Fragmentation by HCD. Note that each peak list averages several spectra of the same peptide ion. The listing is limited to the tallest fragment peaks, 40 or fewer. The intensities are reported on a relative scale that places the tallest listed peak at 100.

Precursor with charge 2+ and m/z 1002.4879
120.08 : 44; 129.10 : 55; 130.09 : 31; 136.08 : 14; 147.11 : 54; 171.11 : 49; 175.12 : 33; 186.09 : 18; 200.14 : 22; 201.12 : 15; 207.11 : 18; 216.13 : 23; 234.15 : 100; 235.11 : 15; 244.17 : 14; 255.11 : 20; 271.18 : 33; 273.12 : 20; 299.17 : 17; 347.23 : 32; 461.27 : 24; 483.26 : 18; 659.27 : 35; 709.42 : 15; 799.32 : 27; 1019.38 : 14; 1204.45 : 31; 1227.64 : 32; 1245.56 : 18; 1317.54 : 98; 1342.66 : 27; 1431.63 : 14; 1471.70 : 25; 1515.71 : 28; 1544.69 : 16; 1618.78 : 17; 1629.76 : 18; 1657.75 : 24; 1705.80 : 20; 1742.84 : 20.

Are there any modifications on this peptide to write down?
Modified: yes (a sodium ion in place of a proton on D12).

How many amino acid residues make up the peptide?
It contains 18 residues.

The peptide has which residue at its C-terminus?
Lysine, i.e. K.

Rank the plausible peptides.
- IGGASFEDFQQDLLNLSK, carrying a sodium ion in place of a proton (+21.982 Da) at an undetermined site (99%)

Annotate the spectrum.
| m/z | ion |
|---|---|
| 120.08 | F immonium |
| 129.10 | y1-H2O |
| 130.09 | y1-NH3 |
| 147.11 | y1 |
| 171.11 | b2 |
| 186.09 | internal GGA |
| 200.14 | a3 |
| 201.12 | internal LS |
| 207.11 | internal SF-CO |
| 216.13 | y2-H2O |
| 234.15 | y2 |
| 235.11 | internal SF |
| 271.18 | a4 |
| 273.12 | internal GGAS |
| 299.17 | b4 |
| 347.23 | y3 |
| 461.27 | y4 |
| 1227.64 | y10 |
| 1317.54 | b12 |
| 1342.66 | y11 |
| 1471.70 | y12 |
| 1618.78 | y13 |
| 1629.76 | a15 |
| 1657.75 | b15 |
| 1705.80 | y14 |

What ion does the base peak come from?
m/z 234.15 is identified as y2, representing the last 2 residues (SK), charge 1+.

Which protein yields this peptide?
Glutamate synthase [NADPH] large chain (gltB, P09831), residues 752 to 769.

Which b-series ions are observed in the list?
b2, b4, b12 and b15.

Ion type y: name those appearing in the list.
y1, y2, y3, y4, y10, y11, y12, y13 and y14.